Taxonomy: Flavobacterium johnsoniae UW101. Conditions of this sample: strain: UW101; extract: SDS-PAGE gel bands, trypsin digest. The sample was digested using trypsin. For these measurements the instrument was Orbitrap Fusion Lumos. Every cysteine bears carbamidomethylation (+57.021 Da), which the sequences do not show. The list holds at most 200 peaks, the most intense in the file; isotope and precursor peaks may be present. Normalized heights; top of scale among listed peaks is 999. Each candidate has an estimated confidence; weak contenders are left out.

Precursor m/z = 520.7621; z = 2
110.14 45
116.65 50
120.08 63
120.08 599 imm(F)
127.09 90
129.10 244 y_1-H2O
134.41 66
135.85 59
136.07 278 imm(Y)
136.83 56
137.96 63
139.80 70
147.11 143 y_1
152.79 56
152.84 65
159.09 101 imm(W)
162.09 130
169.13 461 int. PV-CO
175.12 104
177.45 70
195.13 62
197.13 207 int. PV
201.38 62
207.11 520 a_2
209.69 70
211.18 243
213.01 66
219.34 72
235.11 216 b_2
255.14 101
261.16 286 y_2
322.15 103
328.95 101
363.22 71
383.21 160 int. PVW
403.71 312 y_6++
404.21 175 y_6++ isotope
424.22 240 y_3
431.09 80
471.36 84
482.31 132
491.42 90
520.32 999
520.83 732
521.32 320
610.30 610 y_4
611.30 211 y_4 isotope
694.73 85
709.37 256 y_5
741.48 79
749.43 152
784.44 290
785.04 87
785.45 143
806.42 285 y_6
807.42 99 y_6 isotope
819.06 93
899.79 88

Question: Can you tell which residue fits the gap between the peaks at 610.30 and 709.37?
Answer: The interval measures 99.07 and matches valine (V), residue mass 99.07.

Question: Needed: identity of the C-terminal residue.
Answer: Lysine, i.e. K.

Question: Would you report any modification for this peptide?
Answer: No, none to report.

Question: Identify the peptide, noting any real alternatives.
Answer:
1. FSPVWYNK (99%)

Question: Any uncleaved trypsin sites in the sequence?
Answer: The peptide contains none.